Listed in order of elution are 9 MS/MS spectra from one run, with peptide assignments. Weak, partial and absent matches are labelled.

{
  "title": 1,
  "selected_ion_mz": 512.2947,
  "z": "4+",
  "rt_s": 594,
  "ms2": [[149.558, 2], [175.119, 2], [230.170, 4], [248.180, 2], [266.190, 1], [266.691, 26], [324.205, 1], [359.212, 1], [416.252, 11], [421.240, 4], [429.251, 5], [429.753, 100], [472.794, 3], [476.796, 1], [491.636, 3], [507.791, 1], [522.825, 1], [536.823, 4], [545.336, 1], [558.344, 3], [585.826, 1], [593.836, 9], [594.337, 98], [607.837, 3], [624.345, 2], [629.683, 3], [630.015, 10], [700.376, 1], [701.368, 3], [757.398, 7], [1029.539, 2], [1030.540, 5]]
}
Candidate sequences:
  (+229.16)-EK(+229.16)DLQDPNDK(+229.16)R with an M+1 precursor 0.99
Modified residues: a TMT 6/10/11-plex tag on the N-terminus, a TMT 6/10/11-plex tag on K2 and a TMT 6/10/11-plex tag on K10 | Cleavages seen: 8 of 10 | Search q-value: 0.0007
Matched peaks: y1 at 175.119; whole tag at 230.170; y2(2+) at 266.691; y3(2+) at 324.205; b1 at 359.212; b3(2+) at 416.252; y5-NH3(2+) at 421.240; y5(2+) at 429.753; b4(2+) at 472.794; prec-NH3(4+) at 507.791; b5(2+) at 536.823; b6-NH3(2+) at 585.826; b6(2+) at 594.337; y8(2+) at 607.837; b9(2+) at 757.398

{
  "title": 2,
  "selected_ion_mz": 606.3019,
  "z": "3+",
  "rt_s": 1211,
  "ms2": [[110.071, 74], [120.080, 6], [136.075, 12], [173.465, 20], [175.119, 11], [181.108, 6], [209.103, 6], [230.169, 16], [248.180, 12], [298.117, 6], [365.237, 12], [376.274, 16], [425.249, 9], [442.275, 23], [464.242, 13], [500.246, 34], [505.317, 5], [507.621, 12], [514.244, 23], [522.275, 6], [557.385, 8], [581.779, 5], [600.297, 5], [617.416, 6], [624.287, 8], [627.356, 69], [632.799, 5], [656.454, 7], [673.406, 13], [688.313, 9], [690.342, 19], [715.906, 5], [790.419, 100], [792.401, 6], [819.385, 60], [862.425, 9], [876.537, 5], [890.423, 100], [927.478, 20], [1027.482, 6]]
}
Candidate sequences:
  (+229.16)-Q(-17.03)WYEAHYGQPLGR 0.70
  another sequence or form 0.30
Matched peaks: immonium H at 110.071; immonium Y at 136.075; y1 at 175.119; int(AH-CO) at 181.108; int(AH) at 209.103; whole tag at 230.169; y4-NH3 at 425.249; y4 at 442.275; y8(2+) at 464.242; b6(2+) at 514.244; prec-H2O(3+) at 600.297; b8(2+) at 624.287; y6 at 627.356; b9(2+) at 688.313; b3 at 690.342; y7 at 790.419; b4 at 819.385; a5 at 862.425; b5 at 890.423; y8 at 927.478; b6 at 1027.482

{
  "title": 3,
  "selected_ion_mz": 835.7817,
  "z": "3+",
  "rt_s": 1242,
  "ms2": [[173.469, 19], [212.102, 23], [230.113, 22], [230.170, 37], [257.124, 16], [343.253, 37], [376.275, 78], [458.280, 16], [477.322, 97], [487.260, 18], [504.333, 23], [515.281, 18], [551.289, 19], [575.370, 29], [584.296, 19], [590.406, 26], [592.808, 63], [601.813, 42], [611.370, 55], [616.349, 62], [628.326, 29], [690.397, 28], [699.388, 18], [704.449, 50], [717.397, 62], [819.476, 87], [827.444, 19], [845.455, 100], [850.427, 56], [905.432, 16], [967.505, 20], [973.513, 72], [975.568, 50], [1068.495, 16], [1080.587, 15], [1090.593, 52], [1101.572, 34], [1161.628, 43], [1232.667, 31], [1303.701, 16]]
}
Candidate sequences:
  (+229.16)-LDSATQQQTAAAN(+0.98)GVDNLTK(+229.16) 0.90
Modified residues: a TMT 6/10/11-plex tag on the N-terminus, deamidation on N13 and a TMT 6/10/11-plex tag on K20 | Cleavages seen: 17 of 19
Matched peaks: int(TQ-H2O) at 212.102; int(TQ) at 230.113; whole tag at 230.170; int(QQ) at 257.124; b1 at 343.253; y1 at 376.275; b2 at 458.280; y2 at 477.322; y3 at 590.406; b4 at 616.349; b5-H2O at 699.388; y4 at 704.449; b5 at 717.397; y5 at 819.476; b6-H2O at 827.444; b6 at 845.455; b7 at 973.513; y7 at 975.568; y8 at 1090.593; b8 at 1101.572; y9 at 1161.628; y10 at 1232.667; y11 at 1303.701

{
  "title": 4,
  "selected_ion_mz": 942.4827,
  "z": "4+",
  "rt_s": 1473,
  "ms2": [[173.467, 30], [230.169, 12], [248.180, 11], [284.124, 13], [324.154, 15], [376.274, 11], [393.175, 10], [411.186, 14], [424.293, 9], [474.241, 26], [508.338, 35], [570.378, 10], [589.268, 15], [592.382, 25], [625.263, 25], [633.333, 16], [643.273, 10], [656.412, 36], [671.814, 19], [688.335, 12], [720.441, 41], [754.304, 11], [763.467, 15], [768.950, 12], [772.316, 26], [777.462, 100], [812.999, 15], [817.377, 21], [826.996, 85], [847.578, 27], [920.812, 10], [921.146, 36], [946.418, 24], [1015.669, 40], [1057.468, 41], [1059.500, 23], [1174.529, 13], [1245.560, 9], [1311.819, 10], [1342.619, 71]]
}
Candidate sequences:
  (+229.16)-K(+229.16)FLPAPAQQNVPPESMTEPADLEEVDNANR with an M+1 precursor 0.99
Modified residues: a TMT 6/10/11-plex tag on the N-terminus and a TMT 6/10/11-plex tag on K1 | Cleavages seen: 16 of 29 | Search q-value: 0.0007
Matched peaks: whole tag at 230.169; int(PAD) at 284.124; int(PPE) at 324.154; int(PPES) at 411.186; b3(2+) at 424.293; y4 at 474.241; b5(2+) at 508.338; y5 at 589.268; b7(2+) at 592.382; int(PPESMT) at 643.273; b8(2+) at 656.412; y12(2+) at 671.814; y6 at 688.335; b9(2+) at 720.441; b10-NH3(2+) at 768.950; b10(2+) at 777.462; y7 at 817.377; b11(2+) at 826.996; b3 at 847.578; y8 at 946.418; b5 at 1015.669; y19(2+) at 1057.468; y9 at 1059.500; y10 at 1174.529; y11 at 1245.560; b8 at 1311.819; y12 at 1342.619

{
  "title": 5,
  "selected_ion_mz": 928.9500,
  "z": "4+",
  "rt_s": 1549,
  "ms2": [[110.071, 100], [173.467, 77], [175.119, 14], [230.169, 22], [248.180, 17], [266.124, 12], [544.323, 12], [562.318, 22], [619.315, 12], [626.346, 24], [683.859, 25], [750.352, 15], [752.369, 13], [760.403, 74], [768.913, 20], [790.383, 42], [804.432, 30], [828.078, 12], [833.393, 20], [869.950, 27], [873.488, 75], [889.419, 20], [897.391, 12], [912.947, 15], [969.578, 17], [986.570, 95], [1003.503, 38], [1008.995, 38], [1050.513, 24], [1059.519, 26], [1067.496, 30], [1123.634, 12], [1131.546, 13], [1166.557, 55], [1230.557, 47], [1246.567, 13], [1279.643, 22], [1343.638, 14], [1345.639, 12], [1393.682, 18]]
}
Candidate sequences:
  (+229.16)-TVNTDLIHQN(+0.98)GLAMYDTHNIYGLM(+15.99)MSQQTR with an M+1 precursor 0.90
Modified residues: a TMT 6/10/11-plex tag on the N-terminus, deamidation on N10 and oxidation on M24 | Cleavages seen: 20 of 29
Matched peaks: immonium H at 110.071; y1 at 175.119; whole tag at 230.169; int(HQ) at 266.124; b3 at 544.323; b8(2+) at 562.318; y5 at 619.315; b9(2+) at 626.346; b10(2+) at 683.859; y6 at 750.352; b18(3+) at 752.369; b5 at 760.403; b12(2+) at 768.913; b19(3+) at 790.383; b13(2+) at 804.432; b20(3+) at 828.078; y7-CH4SO at 833.393; b14(2+) at 869.950; b6 at 873.488; y7 at 897.391; b7 at 986.570; y9-CH4SO at 1003.503; b16(2+) at 1008.995; b17-H2O(2+) at 1050.513; b17(2+) at 1059.519; y9 at 1067.496; b8 at 1123.634; y10-CH4SO at 1166.557; y10 at 1230.557; y11-CH4SO at 1279.643; y11 at 1343.638; y12-CH4SO at 1393.682

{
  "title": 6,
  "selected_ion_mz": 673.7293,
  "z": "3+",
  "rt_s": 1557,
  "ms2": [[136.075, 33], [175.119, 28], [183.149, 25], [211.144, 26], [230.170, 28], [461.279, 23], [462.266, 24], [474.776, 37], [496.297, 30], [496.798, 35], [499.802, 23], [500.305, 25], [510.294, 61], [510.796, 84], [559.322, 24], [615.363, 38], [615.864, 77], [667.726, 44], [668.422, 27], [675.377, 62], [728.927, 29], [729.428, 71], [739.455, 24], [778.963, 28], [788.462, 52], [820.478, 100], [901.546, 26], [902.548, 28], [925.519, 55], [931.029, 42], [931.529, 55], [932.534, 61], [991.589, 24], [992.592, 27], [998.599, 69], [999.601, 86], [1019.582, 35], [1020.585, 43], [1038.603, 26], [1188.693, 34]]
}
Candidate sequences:
  (+229.16)-ERPPPAAAPLINVLSSR with an M+2 precursor 0.99
Modified residues: a TMT 6/10/11-plex tag on the N-terminus | Cleavages seen: 8 of 16 | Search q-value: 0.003
Matched peaks: y1 at 175.119; whole tag at 230.170; y4 at 462.266; b7(2+) at 474.776; y9(2+) at 499.802; y9(2+) iso1 at 500.305; b8(2+) at 510.294; b8(2+) iso1 at 510.796; b10(2+) at 615.363; b10(2+) iso1 at 615.864; y6 at 675.377; b12(2+) at 728.927; b12(2+) iso1 at 729.428; y7 at 788.462; y8 at 901.546; y8 iso1 at 902.548; a8 at 991.589; a8 iso1 at 992.592; y9 at 998.599; y9 iso1 at 999.601; b8 at 1019.582; b8 iso1 at 1020.585

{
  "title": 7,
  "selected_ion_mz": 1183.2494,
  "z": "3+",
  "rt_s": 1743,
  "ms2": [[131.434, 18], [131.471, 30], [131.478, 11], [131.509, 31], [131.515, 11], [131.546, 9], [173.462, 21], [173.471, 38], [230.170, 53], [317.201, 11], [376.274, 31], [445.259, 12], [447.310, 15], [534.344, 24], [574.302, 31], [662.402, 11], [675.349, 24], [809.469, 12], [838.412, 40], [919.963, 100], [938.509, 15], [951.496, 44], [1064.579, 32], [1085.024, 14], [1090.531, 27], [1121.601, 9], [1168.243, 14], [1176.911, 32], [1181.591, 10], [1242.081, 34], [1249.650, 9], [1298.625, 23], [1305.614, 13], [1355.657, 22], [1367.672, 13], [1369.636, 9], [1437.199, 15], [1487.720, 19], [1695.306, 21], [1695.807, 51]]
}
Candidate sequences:
  (+229.16)-SQETYLLGGAENTDSLRDWNEEFQSAK(+229.16) with an M+1 precursor 0.99
Modified residues: a TMT 6/10/11-plex tag on the N-terminus and a TMT 6/10/11-plex tag on K27 | Cleavages seen: 19 of 26 | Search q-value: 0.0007
Matched peaks: whole tag at 230.170; b1 at 317.201; y1 at 376.274; b2 at 445.259; y2 at 447.310; y3 at 534.344; b3 at 574.302; y4 at 662.402; b4 at 675.349; y5 at 809.469; b5 at 838.412; y13(2+) at 919.963; y6 at 938.509; b6 at 951.496; b7 at 1064.579; y16(2+) at 1085.024; b18(2+) at 1090.531; b8 at 1121.601; prec-H2O(3+) at 1176.911; y8 at 1181.591; y20(2+) at 1242.081; b10 at 1249.650; y21(2+) at 1298.625; y9 at 1367.672; b22(2+) at 1369.636

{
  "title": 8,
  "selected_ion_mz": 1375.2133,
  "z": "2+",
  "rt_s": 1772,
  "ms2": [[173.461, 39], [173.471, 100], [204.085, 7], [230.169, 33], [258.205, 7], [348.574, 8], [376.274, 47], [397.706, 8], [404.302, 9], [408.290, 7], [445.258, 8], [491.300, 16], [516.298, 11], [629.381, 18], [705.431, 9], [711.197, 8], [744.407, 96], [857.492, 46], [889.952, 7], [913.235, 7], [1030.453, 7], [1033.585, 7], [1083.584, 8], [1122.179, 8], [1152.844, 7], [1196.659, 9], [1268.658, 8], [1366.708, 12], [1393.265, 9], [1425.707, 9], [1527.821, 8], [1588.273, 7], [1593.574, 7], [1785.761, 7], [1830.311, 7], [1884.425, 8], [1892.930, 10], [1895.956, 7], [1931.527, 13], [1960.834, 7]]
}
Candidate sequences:
  (+229.16)-SQALDLPEIQ(+0.98)GSSMEEVTIDK(+229.16) 0.85
  (+229.16)-SQALDLPEIQGSSMEEVTIDK(+229.16) with an M+1 precursor 0.05
Either deamidation, or the instrument picked a heavier isotope.
Modified residues: a TMT 6/10/11-plex tag on the N-terminus, deamidation on Q10 and a TMT 6/10/11-plex tag on K21 | Cleavages seen: 10 of 20
Matched peaks (best match): whole tag at 230.169; y1 at 376.274; b2 at 445.258; y2 at 491.300; b3 at 516.298; b4 at 629.381; y4 at 705.431; b5 at 744.407; b6 at 857.492; b8 at 1083.584; b9 at 1196.659; prec-NH3(2+) at 1366.708; y15 at 1892.930

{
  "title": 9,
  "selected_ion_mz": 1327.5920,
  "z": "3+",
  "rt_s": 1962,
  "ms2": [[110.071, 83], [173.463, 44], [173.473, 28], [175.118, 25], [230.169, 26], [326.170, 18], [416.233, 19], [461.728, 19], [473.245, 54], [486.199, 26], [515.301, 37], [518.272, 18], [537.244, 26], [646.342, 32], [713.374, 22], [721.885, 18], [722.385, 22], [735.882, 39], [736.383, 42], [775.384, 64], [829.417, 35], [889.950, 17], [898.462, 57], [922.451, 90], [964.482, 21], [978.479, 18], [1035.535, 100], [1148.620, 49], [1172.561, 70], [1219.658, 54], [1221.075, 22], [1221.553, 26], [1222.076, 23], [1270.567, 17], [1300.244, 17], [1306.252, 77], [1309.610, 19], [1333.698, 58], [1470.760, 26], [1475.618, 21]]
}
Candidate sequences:
  (+229.16)-EGVMEFLLANHPLDC(+57.02)PIC(+57.02)DQGGEC(+57.02)DLQDQSM(+15.99)R with an M+1 precursor 0.90
Modified residues: a TMT 6/10/11-plex tag on the N-terminus, carbamidomethylation on C15, carbamidomethylation on C18, carbamidomethylation on C24 and oxidation on M31 | Cleavages seen: 15 of 31 | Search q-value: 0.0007
Matched peaks: immonium H at 110.071; y1 at 175.118; whole tag at 230.169; int(PLD) at 326.170; b2 at 416.233; y4-CH4SO at 473.245; int(PLDC(+57.02)) at 486.199; b3 at 515.301; y4 at 537.244; b4 at 646.342; b11(2+) at 735.882; b11(2+) iso1 at 736.383; b5 at 775.384; y7-CH4SO at 829.417; b14-NH3(2+) at 889.950; b14(2+) at 898.462; b6 at 922.451; b15(2+) at 978.479; b7 at 1035.535; b8 at 1148.620; b9 at 1219.658; b19(2+) at 1221.075; b10 at 1333.698; b11 at 1470.760; y13-CH4SO at 1475.618

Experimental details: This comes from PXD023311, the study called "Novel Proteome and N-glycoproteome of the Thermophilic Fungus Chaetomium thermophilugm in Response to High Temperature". Organism(s): Thermochaetoides thermophila. Recorded for this sample: strain: CGMCC 3.17990; material: mycelium; medium: CCM medium; time: 3 days growth; temperature: 30, 50 and 55 °C mixed in one TMT set; fraction: 10. Proteins were digested with trypsin. Instrument: Q Exactive Plus (fragmentation by HCD).